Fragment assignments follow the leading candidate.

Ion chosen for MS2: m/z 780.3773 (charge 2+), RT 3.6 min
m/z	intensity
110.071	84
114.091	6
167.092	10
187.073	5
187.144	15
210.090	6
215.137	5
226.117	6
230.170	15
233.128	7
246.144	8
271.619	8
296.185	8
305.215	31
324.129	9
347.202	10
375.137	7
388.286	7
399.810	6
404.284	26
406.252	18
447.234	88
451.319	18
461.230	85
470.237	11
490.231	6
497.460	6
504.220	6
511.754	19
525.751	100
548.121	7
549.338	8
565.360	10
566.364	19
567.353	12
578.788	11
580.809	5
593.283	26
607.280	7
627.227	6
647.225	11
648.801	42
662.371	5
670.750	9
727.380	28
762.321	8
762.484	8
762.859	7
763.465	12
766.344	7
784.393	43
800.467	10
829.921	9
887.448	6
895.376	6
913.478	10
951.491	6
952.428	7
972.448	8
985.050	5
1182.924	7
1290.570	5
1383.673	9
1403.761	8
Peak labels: {"b6^2+": 525.751, "b5^2+": 461.230, "imm. H": 110.071, "b4": 784.393, "b8-H2O^2+": 648.801, "tag ion": 305.215, "b3": 727.380, "b1": 404.284, "TI-CO internal": 187.144, "b2": 567.353, "GHE internal": 324.129, "y2": 246.144, "b2-H2O": 549.338, "b7^2+": 607.280, "TI internal": 215.137}
Matches:
1) (tmtpro)-VYC(cam)GHEYTIN, probability 99%
PTMs: a TMTpro tag on the N-terminus and carbamidomethylation on C3 | Calculated monoisotopic mass: 1558.7411 Da | Intensity explained: 49% | Bonds covered: 8 of 9 | Specificity: one end was not made by the enzyme

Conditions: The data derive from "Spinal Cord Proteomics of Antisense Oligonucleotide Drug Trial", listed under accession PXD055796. Taxon: Homo sapiens. Sample details: run type: fraction series; material: spinal cord tissue; extract: high-pH reversed-phase peptide fraction; fraction: 62. The protein sample was treated with trypsin for digestion. The measurements used Orbitrap Astral as the mass spectrometer and HCD for fragmentation.